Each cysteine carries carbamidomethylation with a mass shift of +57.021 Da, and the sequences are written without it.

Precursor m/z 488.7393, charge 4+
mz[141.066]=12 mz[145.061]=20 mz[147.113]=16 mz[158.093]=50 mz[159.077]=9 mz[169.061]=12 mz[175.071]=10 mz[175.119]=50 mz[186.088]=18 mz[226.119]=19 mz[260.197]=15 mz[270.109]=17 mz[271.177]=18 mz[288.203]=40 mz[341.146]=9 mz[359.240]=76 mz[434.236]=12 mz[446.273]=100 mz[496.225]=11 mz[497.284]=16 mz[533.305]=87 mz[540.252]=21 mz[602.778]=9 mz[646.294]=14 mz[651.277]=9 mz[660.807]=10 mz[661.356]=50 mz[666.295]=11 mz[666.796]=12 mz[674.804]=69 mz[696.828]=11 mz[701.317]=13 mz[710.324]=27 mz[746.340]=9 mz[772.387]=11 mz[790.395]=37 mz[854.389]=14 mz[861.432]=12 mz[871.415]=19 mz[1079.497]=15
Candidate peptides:
- SGSSNQHRPQPDGASSALR: 0.99
Modified residues: none
Molecular formula: C77H126N30O30
Precursor error: +1.3 ppm
Intensity explained: 72%
Cleavages seen: 10 of 18
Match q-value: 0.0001
Protein match: LLGL scribble cell polarity complex component 2 (LLGL2, A0A671VEE8)
Protein positions: 953-971
Annotation:
y_1 175.119
y_2 288.203
y_3 359.240
y_4 446.273
y_5 533.305
b_2 145.061
b_8 854.389
b_10 1079.497
b_10^2+ 540.252
b_12^2+ 646.294
b_13^2+ 674.804
b_14^2+ 710.324
y_1-17 158.093
y_2-17 271.177
b_13-17^2+ 666.295
b_14-18^2+ 701.317
int AS-18 141.066
int AS 159.077
int SS 175.071
int PQ 226.119
int PDG 270.109
int QPD 341.146
b_13-17^2+ isotope 666.796

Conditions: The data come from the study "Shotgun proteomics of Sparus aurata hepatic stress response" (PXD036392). The sample originates from Sparus aurata. The sample: material: liver; trial: net handling; time: 45 days. Proteolysis was carried out with trypsin. Instrument used: Q Exactive.